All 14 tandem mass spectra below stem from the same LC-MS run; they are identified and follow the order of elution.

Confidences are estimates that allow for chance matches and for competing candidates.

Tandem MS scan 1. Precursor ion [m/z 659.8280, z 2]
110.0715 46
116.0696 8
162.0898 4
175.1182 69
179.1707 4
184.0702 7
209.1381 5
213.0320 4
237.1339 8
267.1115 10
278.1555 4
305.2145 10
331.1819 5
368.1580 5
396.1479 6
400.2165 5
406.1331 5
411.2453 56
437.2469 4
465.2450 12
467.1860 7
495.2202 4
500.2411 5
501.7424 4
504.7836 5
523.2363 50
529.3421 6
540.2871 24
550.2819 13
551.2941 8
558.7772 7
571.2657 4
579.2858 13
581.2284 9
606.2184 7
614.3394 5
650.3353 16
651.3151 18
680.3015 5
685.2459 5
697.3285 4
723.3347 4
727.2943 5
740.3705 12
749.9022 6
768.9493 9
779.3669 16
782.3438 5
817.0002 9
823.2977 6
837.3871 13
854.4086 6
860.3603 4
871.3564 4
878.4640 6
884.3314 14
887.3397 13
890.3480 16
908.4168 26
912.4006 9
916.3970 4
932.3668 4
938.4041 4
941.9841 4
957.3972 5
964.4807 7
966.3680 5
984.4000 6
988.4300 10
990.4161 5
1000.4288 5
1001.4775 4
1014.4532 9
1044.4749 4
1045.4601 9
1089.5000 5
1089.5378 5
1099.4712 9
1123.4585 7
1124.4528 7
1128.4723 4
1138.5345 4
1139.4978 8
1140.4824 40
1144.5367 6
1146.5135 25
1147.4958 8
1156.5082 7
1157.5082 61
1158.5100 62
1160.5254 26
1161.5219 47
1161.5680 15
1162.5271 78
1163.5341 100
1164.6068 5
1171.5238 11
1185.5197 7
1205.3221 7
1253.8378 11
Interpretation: (+304.21)-C(+57.02)NAEEHVR
Probability correct: 0.99
Marked peaks: 175.12 (y1), 411.25 (y3), 523.24 (b6++), 110.07 (imm(H)), 908.42 (b5), 540.29 (y4), 651.32 (precursor-NH3++), 779.37 (b4), 837.39 (y7-NH3), 579.29 (b2), 465.25 (b1), 740.37 (y6), 305.21 (whole tag), 1045.46 (b6), 551.29 (a2), 467.19 (internal-AEEH), 854.41 (y7), 1144.54 (b7), 396.15 (internal-EEH), 437.25 (a1), 723.33 (y6-NH3), 495.22 (internal-EEHV)

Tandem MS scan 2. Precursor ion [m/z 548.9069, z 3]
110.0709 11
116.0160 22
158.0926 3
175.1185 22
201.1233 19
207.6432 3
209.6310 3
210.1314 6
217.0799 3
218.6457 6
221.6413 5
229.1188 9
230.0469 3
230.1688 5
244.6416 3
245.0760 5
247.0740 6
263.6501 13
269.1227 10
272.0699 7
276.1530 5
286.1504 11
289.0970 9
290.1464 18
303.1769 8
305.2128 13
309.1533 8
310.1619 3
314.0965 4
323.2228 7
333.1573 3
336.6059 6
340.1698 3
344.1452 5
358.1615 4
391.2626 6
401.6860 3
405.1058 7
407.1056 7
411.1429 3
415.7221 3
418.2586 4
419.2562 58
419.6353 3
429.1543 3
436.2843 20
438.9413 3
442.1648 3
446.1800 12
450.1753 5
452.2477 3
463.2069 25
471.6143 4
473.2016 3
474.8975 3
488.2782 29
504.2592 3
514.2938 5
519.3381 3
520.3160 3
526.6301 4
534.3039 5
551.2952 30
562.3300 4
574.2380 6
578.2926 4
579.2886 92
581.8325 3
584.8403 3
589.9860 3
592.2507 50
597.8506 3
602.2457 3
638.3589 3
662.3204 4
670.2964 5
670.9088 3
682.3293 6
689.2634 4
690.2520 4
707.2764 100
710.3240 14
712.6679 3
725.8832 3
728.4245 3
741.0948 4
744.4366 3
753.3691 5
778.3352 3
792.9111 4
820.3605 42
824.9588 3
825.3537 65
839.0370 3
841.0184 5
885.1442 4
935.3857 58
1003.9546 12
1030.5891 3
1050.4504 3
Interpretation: (+304.21)-NC(+57.02)MDIDEC(+57.02)QR
Probability correct: 0.99
Marked peaks: 707.28 (y5), 579.29 (b2), 825.35 (b4), 419.26 (b1), 935.39 (y7), 592.25 (y4), 820.36 (y6), 551.30 (a2), 463.21 (y3), 175.12 (y1), 201.12 (internal-DI-CO), 710.32 (b3), 305.21 (whole tag), 446.18 (y3-NH3), 286.15 (y2-NH3), 229.12 (internal-DI), 289.10 (internal-C(+57.02)Q), 303.18 (y2), 407.11 (internal-C(+57.02)MD), 405.11 (internal-DEC(+57.02)), 247.07 (internal-MD), 682.33 (a3), 391.26 (a1), 574.24 (y4-H2O), 245.08 (internal-DE), 344.15 (internal-DID), 358.16 (internal-IDE), 689.26 (y5-H2O), 690.25 (y5-NH3), 158.09 (y1-NH3), 217.08 (internal-DE-CO)

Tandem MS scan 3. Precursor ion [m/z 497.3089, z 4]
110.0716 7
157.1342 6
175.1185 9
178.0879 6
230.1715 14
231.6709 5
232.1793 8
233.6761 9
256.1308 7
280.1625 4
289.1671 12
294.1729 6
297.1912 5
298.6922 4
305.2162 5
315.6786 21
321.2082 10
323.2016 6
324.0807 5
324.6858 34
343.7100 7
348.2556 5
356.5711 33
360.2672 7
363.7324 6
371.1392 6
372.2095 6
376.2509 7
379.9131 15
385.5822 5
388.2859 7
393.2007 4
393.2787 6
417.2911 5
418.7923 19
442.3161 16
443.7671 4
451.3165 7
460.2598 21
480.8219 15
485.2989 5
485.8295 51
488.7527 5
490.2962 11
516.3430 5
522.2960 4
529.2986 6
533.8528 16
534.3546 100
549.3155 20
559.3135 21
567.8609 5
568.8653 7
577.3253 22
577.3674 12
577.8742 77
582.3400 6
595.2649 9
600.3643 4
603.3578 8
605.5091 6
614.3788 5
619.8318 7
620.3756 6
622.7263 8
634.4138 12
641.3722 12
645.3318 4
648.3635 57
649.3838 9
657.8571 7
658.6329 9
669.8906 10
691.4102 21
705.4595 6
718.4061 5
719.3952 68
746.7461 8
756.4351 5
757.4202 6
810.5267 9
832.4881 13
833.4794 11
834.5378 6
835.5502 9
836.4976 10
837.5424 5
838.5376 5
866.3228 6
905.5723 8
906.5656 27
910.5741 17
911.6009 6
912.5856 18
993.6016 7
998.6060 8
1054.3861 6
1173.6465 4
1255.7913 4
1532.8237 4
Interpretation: (+304.21)-AGGSAALSPSK(+304.21)K(+304.21)
Probability correct: 0.99
Marked peaks: 534.35 (y4++), 577.87 (y5++), 719.40 (b6), 648.36 (b5), 485.83 (y3++), 356.57 (y4+++), 577.33 (b4), 559.31 (b4-H2O), 442.32 (y2++), 832.49 (b7), 634.41 (y6++), 490.30 (b3), 376.25 (b1), 451.32 (y1), 568.87 (y5-H2O++), 705.46 (y8++), 385.58 (y5+++), 305.22 (whole tag), 348.26 (a1)

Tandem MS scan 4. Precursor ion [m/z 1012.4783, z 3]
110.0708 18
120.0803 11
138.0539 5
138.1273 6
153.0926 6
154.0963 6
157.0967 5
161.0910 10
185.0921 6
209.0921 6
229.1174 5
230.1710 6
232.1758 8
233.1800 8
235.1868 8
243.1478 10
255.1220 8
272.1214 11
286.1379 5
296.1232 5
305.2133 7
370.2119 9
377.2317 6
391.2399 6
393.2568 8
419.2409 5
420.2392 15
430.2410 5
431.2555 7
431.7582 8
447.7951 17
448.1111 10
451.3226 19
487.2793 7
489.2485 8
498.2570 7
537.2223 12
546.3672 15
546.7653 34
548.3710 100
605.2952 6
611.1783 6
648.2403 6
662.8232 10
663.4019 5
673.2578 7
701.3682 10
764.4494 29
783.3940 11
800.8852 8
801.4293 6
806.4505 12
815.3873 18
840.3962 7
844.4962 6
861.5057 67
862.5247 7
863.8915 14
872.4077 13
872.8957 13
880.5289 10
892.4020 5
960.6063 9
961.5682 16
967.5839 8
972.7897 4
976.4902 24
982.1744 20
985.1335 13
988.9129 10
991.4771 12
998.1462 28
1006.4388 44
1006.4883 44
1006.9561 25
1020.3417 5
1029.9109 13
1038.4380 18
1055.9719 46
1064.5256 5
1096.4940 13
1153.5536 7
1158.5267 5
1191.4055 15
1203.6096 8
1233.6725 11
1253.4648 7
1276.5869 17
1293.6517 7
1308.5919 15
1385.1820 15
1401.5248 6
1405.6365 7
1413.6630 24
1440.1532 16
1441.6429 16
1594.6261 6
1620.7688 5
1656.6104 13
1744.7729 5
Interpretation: (+304.21)-DSAQRDDM(+15.99)IFEDC(+57.02)GDVPSEPK(+304.21)
Probability correct: 0.90
Marked peaks: 548.37 (y2), 861.51 (y5), 1006.49 (precursor-H2O+++), 546.77 (b7++), 764.45 (y4), 451.32 (y1), 1038.44 (b15++), 420.24 (b1), 1308.59 (y20++), 863.89 (b12-NH3++), 872.41 (b12++), 1029.91 (b15-NH3++), 120.08 (imm(F)), 448.11 (internal-DC(+57.02)GD), 489.25 (b6++), 305.21 (whole tag), 431.26 (y5++)

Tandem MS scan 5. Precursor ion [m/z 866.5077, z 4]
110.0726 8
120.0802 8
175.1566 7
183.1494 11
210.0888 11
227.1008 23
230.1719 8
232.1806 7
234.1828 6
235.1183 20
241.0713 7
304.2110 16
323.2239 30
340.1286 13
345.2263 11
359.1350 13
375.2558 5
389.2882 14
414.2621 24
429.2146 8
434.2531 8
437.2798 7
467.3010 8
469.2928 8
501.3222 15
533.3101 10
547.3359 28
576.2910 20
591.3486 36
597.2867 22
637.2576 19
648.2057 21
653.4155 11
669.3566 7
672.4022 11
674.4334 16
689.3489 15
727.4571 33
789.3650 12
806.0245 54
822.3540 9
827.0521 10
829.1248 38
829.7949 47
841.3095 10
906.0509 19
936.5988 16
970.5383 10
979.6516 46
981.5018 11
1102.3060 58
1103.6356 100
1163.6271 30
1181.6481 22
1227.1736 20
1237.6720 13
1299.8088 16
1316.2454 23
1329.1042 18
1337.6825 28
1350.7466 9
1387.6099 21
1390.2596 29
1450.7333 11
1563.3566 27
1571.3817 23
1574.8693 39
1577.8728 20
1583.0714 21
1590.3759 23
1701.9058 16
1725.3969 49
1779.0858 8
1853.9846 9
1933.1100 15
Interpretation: (+304.21)-ELK(+304.21)PTK(+304.21)PMQFLGDEETVRK(+304.21)
Probability correct: 0.90
Marked peaks: 979.65 (b3), 1163.63 (y7-NH3), 547.34 (b2), 304.21 (y2++), 1237.67 (y8), 345.23 (y3-NH3++), 533.31 (y6++), 1350.75 (y9), 1853.98 (y13), 434.25 (b1), 120.08 (imm(F))

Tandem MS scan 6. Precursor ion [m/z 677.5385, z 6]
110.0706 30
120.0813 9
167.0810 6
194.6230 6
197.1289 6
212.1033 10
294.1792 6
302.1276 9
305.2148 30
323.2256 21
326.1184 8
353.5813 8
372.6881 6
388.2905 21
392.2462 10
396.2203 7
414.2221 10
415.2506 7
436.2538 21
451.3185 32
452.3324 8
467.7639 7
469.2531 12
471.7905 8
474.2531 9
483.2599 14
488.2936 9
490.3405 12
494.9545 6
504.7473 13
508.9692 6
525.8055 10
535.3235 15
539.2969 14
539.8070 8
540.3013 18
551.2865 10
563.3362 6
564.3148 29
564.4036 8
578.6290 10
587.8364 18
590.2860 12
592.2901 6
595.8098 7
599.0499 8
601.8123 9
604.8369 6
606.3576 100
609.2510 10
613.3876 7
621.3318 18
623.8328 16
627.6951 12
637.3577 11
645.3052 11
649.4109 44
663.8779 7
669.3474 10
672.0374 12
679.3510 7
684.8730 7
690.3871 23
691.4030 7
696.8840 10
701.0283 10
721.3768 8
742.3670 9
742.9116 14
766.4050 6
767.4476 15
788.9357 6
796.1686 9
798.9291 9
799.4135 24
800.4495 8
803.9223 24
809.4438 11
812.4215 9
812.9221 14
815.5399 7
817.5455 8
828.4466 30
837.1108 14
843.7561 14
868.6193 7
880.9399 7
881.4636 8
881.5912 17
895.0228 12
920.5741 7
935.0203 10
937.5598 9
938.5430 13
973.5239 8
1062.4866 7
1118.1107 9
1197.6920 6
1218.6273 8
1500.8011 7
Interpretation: (+304.21)-ALSDHHIYLEGTLLK(+304.21)PNM(+15.99)VTPGHAC(+57.02)TQK(+304.21)
Probability correct: 0.85
Marked peaks: 451.32 (y1), 110.07 (imm(H)), 305.21 (whole tag), 828.45 (b5), 621.33 (b8++), 767.45 (b15+++), 812.92 (b12-H2O++ 13C), 483.26 (b6++), 474.25 (b6-H2O++), 601.81 (y8++), 812.42 (b12-H2O++), 539.81 (b7++), 691.40 (b4), 880.94 (y13++)

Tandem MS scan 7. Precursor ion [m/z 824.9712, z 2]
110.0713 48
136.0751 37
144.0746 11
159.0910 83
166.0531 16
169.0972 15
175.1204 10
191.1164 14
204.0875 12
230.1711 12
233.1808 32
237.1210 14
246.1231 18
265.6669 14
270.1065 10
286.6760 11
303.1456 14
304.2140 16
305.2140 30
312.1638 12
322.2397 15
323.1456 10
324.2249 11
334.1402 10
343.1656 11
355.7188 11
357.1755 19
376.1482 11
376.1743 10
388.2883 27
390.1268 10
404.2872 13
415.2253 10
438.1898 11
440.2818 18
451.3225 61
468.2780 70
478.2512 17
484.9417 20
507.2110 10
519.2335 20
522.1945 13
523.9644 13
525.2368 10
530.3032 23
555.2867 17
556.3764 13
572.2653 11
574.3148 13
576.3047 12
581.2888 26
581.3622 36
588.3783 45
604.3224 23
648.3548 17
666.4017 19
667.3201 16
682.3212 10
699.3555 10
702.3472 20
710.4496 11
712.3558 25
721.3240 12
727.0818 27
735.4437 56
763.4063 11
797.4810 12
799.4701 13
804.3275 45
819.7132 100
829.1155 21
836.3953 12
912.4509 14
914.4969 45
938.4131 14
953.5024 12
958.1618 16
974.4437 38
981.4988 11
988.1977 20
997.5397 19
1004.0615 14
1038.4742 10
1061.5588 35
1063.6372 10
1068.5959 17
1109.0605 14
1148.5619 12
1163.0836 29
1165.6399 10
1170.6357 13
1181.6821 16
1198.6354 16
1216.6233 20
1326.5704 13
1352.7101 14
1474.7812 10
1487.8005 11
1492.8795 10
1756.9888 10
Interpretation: (+304.21)-YIAFDFHK(+304.21)
Probability correct: 0.99
Marked peaks: 468.28 (b1), 451.32 (y1), 735.44 (y3), 110.07 (imm(H)), 588.38 (y2), 914.50 (b5), 136.08 (imm(Y)), 581.36 (b2), 1061.56 (b6), 305.21 (whole tag), 997.54 (y5), 440.28 (a1), 1068.60 (y6), 1198.64 (b7), 1181.68 (y7), 1170.64 (a7), 799.47 (b4), 334.14 (internal-AFD)

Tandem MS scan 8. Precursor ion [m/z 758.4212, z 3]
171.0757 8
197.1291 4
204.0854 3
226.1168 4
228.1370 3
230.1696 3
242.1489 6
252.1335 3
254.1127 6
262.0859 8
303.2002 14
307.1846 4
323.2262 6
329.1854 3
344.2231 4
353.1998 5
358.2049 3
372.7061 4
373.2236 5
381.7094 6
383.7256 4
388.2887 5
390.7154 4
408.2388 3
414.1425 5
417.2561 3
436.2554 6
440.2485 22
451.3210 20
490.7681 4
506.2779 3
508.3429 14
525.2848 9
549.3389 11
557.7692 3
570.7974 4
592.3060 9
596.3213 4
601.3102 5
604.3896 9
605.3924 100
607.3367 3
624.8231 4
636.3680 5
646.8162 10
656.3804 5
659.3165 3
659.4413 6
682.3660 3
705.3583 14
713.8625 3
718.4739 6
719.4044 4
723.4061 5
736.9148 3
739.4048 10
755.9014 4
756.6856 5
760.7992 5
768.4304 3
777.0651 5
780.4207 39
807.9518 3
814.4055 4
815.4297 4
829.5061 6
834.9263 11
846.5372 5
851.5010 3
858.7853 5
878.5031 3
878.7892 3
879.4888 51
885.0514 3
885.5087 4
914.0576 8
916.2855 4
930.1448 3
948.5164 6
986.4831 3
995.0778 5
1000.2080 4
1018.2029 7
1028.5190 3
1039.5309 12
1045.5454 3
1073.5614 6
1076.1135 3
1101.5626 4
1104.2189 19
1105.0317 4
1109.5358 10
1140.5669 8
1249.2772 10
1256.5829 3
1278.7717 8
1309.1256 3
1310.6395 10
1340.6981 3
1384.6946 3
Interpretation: (+304.21)-MLSSGVC(+57.02)TSTVQLPGK(+304.21)
Probability correct: 0.99
Marked peaks: 605.39 (y3), 879.49 (b6), 780.42 (b5), 451.32 (y1), 508.34 (y2), 303.20 (y3++), 1039.53 (b7), 549.34 (b2), 1310.64 (b10-H2O), 262.09 (internal-C(+57.02)T), 1140.57 (b8), 436.26 (b1), 829.51 (y5-NH3), 242.15 (internal-QL), 718.47 (y4), 846.54 (y5), 723.41 (b4), 636.37 (b3), 851.50 (a6)

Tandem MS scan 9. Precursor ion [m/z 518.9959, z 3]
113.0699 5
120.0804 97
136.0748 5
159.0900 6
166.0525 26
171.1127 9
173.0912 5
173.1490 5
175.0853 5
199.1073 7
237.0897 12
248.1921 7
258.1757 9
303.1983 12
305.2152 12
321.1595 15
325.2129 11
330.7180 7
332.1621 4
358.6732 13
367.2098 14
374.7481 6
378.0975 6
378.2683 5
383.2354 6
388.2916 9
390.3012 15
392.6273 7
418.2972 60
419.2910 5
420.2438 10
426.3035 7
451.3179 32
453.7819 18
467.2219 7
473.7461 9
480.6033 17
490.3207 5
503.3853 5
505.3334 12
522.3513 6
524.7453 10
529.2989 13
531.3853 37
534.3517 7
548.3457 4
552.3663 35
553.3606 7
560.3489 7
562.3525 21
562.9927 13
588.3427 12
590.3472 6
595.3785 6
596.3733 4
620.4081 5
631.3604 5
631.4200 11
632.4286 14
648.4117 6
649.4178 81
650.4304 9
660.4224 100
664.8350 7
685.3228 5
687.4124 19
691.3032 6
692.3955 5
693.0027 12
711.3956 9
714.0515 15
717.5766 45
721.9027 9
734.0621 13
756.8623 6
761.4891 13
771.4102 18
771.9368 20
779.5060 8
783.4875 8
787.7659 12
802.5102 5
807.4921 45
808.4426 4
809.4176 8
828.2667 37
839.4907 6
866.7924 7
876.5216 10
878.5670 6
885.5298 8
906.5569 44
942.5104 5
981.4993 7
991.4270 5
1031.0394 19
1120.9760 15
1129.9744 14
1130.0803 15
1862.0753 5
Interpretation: (+304.21)-IIEFVPTK(+304.21)
Probability correct: 0.99
Marked peaks: 660.42 (b3), 120.08 (imm(F)), 649.42 (y3), 418.30 (b1), 807.49 (b4), 906.56 (b5), 531.39 (b2), 552.37 (y2), 451.32 (y1), 390.30 (a1), 632.43 (a3), 305.22 (whole tag), 325.21 (y3++), 171.11 (internal-PT-CO), 534.35 (y2-H2O), 199.11 (internal-PT), 374.75 (y4++), 878.57 (a5), 503.39 (a2)

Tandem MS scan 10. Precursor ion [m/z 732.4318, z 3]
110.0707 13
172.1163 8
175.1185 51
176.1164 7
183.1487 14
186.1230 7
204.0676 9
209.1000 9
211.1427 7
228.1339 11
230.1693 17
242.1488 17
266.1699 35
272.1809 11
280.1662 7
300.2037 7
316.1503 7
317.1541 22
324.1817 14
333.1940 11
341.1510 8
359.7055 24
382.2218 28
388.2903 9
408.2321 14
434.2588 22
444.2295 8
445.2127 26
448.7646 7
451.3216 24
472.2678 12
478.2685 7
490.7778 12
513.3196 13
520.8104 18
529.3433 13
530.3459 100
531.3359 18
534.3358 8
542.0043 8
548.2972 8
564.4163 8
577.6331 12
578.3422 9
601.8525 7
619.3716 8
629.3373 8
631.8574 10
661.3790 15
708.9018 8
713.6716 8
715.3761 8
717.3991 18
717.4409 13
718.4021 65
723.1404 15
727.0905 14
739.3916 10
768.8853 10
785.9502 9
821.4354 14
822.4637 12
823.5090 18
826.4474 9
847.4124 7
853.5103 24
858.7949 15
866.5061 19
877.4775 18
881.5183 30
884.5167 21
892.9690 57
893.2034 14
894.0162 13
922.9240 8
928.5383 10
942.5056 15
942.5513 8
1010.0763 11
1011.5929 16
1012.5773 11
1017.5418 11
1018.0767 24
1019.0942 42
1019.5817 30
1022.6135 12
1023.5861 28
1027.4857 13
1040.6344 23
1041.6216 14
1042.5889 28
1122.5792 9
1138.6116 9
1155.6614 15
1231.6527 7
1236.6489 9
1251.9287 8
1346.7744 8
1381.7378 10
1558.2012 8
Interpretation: (+304.21)-EGGLGPLNIPLLADVTRR
Probability correct: 0.99
Marked peaks: 718.40 (b5), 175.12 (y1), 266.17 (y4++), 881.52 (y17++), 1023.59 (y9-NH3), 1042.59 (b8), 1040.63 (y9), 434.26 (b1), 520.81 (y9++), 531.34 (y4), 717.40 (y6), 661.38 (b4), 1155.66 (b9), 513.32 (y4-H2O), 1022.61 (y9-H2O), 228.13 (internal-GGL), 928.54 (b7), 629.34 (y5-NH3), 548.30 (b3), 316.15 (internal-DVT)

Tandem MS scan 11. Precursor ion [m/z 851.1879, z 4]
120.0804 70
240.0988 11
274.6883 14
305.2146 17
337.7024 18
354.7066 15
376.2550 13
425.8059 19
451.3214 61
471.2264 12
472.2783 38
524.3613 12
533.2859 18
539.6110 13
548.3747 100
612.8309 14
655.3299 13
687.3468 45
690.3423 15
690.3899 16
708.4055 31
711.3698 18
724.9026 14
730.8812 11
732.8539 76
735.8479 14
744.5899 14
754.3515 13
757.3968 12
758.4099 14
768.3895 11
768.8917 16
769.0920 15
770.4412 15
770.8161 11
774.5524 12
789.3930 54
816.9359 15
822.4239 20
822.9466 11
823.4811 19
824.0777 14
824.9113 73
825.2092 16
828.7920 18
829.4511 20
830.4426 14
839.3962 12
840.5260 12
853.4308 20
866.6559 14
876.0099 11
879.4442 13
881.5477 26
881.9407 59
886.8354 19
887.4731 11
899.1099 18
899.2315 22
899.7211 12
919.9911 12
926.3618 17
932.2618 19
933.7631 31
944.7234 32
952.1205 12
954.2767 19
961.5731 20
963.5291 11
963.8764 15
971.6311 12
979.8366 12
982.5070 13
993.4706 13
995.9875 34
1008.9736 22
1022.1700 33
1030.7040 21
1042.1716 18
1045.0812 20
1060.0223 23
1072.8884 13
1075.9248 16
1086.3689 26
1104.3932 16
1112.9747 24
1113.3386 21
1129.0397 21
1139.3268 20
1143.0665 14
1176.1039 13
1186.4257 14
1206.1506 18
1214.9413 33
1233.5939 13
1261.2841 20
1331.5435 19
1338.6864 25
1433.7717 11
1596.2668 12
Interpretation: (+304.21)-AIHYALNC(+57.02)C(+57.02)GLAGGVEQFISDIC(+57.02)PK(+304.21)
Probability correct: 0.99
Marked peaks: 548.37 (y2), 732.85 (b10++), 824.91 (b12++), 120.08 (imm(F)), 451.32 (y1), 881.94 (b14++), 789.39 (b11++), 995.99 (b16++), 708.41 (y3), 1338.69 (b22-H2O++), 1060.02 (b17++), 853.43 (b13++), 305.21 (whole tag), 690.39 (y3-H2O), 354.71 (y3++), 274.69 (y2++), 376.26 (b1), 1233.59 (b20++)

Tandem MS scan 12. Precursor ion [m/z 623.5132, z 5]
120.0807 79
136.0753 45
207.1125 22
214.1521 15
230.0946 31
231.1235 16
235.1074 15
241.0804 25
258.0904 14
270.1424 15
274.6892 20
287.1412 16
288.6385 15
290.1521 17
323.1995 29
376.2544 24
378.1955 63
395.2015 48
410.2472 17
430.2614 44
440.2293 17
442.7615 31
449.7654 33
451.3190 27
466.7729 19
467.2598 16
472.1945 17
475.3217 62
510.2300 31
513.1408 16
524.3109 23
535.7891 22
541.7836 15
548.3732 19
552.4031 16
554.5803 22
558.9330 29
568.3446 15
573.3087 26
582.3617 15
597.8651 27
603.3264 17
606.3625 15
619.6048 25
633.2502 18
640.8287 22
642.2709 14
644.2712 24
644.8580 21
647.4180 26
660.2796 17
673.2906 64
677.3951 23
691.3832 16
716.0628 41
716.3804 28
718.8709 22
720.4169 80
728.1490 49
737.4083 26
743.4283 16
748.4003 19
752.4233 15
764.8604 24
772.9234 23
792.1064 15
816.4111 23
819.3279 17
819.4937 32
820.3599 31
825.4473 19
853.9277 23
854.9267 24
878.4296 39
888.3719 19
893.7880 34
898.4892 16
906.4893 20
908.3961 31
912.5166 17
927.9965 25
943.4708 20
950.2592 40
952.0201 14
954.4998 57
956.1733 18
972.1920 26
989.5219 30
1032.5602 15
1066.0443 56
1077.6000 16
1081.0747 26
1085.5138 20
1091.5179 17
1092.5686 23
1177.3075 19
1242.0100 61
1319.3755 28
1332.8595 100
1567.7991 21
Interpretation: (+304.21)-AVSTGVQAGIPMPC(+57.02)FTTALSFYDGYR
Probability correct: 0.90
Marked peaks: 720.42 (b5), 120.08 (imm(F)), 673.29 (y5), 475.32 (b2), 395.20 (y3), 136.08 (imm(Y)), 819.49 (b6), 820.36 (y6), 510.23 (y4), 376.25 (b1), 1091.52 (y9)

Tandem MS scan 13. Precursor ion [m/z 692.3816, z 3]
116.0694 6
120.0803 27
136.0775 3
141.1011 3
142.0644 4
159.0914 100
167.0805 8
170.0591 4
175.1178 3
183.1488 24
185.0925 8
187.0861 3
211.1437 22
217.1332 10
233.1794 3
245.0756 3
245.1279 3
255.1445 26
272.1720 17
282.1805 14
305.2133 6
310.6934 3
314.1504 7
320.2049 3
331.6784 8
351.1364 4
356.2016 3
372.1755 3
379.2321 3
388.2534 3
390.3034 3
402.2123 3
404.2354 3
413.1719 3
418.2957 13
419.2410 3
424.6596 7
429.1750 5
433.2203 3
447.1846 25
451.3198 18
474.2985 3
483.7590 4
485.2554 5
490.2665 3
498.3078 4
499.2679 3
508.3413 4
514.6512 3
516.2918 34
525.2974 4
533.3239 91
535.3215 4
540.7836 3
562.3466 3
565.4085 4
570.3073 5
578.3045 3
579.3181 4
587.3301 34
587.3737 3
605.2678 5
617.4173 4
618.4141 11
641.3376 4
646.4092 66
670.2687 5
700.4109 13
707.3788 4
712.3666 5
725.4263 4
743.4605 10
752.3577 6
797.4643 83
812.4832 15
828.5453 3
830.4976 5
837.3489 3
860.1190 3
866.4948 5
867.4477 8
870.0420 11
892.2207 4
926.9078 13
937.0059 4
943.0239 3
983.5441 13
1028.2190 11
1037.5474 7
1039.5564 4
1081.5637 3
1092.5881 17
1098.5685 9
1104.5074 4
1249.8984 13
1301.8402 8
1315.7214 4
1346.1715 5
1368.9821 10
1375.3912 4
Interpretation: (+304.21)-IDIPSFDWPIAPFPR
Probability correct: 0.99
Marked peaks: 159.09 (imm(W)), 533.32 (b2), 797.46 (y7), 646.41 (b3), 587.33 (y5), 516.29 (y4), 120.08 (imm(F)), 255.14 (y2-NH3), 447.18 (internal-PSFD), 183.15 (internal-IP-CO), 211.14 (internal-IP), 1092.59 (b7), 272.17 (y2), 812.48 (b5-H2O), 282.18 (internal-PIA), 418.30 (b1), 983.54 (y8), 700.41 (y6), 618.41 (a3), 743.46 (b4), 217.13 (internal-PF-CO), 1098.57 (y9), 185.09 (internal-PS), 167.08 (internal-PS-H2O), 305.21 (whole tag), 570.31 (y5-NH3), 830.50 (b5), 483.76 (y8-NH3++), 499.27 (y4-NH3), 379.23 (internal-PIAP), 175.12 (y1), 390.30 (a1), 419.24 (y3), 245.13 (internal-PF), 540.78 (y9-H2O++), 402.21 (y3-NH3)

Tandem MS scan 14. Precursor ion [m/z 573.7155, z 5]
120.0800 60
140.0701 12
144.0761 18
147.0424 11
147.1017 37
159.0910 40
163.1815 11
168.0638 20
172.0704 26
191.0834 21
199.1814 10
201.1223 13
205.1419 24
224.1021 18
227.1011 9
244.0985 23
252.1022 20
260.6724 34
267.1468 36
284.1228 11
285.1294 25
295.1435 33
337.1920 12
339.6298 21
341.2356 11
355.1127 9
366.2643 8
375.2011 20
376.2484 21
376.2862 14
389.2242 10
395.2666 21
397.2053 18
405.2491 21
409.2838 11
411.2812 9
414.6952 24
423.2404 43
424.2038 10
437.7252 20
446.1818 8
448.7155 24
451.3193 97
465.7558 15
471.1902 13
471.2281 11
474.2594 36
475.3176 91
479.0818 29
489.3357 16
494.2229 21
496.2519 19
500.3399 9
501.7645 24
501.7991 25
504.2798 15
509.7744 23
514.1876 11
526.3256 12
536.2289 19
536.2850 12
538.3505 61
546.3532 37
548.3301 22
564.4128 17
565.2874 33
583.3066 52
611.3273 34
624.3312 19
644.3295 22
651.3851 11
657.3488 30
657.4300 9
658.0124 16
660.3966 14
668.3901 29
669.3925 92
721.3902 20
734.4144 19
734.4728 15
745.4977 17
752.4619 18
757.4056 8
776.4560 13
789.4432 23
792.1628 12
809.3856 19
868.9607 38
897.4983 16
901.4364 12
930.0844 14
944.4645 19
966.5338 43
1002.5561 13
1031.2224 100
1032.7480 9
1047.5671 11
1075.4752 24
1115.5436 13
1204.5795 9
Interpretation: (+304.21)-AVANETGAFFFLINGPEIMSK(+304.21)
Probability correct: 0.90
Marked peaks: 451.32 (y1), 669.39 (y3), 475.32 (b2), 538.35 (y2), 120.08 (imm(F)), 546.35 (b3), 260.67 (y2-H2O++), 789.44 (b5), 376.25 (b1), 397.21 (internal-GPEI), 660.40 (b4), 1047.57 (y7-H2O), 651.39 (y3-H2O), 471.23 (internal-PEIM), 284.12 (internal-GPE)

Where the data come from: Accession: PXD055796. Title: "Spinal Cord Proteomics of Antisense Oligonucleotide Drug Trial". The origin of the sample is Homo sapiens. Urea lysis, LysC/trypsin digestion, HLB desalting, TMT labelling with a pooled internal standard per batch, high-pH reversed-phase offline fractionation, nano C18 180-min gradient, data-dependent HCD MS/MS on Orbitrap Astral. The sample: run type: fraction series; material: spinal cord tissue; extract: high-pH reversed-phase peptide fraction; fraction: 25. The digest was prepared with trypsin. Instrument used: Orbitrap Astral. Fragmentation used: HCD.